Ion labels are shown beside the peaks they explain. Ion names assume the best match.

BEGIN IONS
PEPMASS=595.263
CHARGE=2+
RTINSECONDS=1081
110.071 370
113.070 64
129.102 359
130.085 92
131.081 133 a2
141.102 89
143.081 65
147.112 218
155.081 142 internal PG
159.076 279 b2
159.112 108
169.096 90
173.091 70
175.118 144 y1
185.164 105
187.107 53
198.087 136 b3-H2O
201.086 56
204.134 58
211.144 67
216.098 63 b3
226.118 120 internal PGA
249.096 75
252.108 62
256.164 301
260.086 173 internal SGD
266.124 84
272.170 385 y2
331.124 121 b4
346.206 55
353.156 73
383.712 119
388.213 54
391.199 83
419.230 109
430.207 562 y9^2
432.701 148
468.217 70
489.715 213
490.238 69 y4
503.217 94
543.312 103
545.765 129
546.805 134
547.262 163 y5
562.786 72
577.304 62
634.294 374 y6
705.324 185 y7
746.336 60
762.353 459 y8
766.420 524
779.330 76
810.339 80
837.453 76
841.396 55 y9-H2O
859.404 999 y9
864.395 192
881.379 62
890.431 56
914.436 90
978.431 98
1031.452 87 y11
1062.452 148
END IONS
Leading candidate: ASGDPGASGMSPR (99%)
Modified residues: none; Formula: C46H76N16O19S; Calculated monoisotopic mass: 1188.5193 Da; Explained intensity: 46%; Backbone bonds with an ion: 10 of 12; Protein match: Putative RNA-binding protein 15B (RBM15B, Q8NDT2); Taxon: Homo sapiens; Measured neutral mass: 1188.511 Da; Residues the ladder does not order: A1-S2, M10-S11

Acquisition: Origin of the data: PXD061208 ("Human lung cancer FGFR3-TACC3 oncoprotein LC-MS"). The biological material was derived from Homo sapiens. Recorded for this sample: strain: A549; material: cell lysate immunoprecipitate; genotype: FGFR3 overexpression; extract: anti-FLAG immunoprecipitation. The protease used was trypsin. Setup: Orbitrap Exploris 480, HCD.